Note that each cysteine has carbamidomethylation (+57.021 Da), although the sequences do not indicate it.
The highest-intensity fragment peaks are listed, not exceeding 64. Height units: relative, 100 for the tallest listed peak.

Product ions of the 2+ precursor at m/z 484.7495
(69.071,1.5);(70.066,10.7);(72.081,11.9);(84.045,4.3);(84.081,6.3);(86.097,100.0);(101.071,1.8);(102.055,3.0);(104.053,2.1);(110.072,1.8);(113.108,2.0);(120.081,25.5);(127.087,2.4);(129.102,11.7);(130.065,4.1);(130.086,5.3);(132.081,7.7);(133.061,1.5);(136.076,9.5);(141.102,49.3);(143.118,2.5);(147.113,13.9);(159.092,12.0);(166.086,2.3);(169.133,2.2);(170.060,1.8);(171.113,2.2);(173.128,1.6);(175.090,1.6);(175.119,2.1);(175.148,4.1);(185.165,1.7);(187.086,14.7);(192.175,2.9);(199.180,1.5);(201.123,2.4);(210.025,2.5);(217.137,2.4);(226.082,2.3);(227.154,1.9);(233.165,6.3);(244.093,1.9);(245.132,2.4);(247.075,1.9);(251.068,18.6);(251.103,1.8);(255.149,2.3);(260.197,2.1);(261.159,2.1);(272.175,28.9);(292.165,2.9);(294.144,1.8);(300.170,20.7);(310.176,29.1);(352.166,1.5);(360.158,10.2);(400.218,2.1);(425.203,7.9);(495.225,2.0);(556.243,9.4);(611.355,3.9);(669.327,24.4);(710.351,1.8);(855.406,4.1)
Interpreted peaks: y1 (147.113) | y2 (310.176) | y3 (425.203) | y4 (556.243) | y5 (669.327) | y6 (855.406) | b2 (300.170) | y1-H2O (129.102) | y1-NH3 (130.086) | y2-H2O (292.165) | a2 (272.175) | int IM-CO (217.137) | int IM (245.132) | int MD (247.075) | int IMD (360.158) | imm K-NH3 (84.081) | imm L/I (86.097) | imm M (104.053) | imm Y (136.076) | imm W (159.092)
Interpretation: LWIMDYK
Match confidence: near certain, 99%
Next best: -
Mods: none; Formula: C47H69N9O11S; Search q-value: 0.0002; Source protein: Uncharacterized protein (PLOB_00037978, A0ABN8P6G8); Residues: 94-100; Taxon: Porites lobata

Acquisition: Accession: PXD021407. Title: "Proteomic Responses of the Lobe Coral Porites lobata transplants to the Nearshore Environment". Origin (species): Porites lobata. Conditions of this sample: material: coral fragment; extract: host S9 post-mitochondrial protein fraction, tryptic digest. Protease: trypsin. Acquired on Q Exactive with HCD.